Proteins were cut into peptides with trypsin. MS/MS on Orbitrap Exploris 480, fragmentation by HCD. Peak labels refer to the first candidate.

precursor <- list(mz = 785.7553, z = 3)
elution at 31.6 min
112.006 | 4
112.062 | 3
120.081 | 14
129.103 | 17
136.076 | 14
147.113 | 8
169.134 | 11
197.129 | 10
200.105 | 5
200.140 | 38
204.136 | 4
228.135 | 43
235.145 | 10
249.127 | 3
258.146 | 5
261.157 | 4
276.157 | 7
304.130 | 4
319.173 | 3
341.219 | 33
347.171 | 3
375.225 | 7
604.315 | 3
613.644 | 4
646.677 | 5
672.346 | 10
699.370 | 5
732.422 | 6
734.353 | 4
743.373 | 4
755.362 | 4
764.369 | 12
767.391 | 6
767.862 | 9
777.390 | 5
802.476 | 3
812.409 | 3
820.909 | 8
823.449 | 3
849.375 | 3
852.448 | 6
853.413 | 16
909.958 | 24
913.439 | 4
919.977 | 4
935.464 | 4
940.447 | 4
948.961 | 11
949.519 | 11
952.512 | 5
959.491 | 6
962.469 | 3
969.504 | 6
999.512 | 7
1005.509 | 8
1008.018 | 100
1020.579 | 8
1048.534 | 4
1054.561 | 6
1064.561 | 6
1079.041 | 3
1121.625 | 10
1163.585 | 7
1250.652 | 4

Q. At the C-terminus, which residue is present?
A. K (lysine).

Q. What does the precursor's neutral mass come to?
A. The value is 2354.244 Da, the product of (m/z − 1.00728) and 3.

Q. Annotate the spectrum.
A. 147.113 [y1] | 276.157 [y2] | 375.225 [y3] | 852.448 [y7] | 767.391 [y13(2+)] | 853.413 [y15(2+)] | 909.958 [y16(2+)] | 959.491 [y17(2+)] | 1008.018 [y18(2+)] | 672.346 [y18(3+)] | 1064.561 [y19(2+)] | 228.135 [b2] | 341.219 [b3] | 129.103 [y1-H2O] | 258.146 [y2-H2O] | 999.512 [y18-NH3(2+)] | 200.140 [a2] | 169.134 [internal PV-CO] | 197.129 [internal PV] | 136.076 [Y immonium]

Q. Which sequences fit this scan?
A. NLIPVLGDANRPQDYSNIVEK (0.99)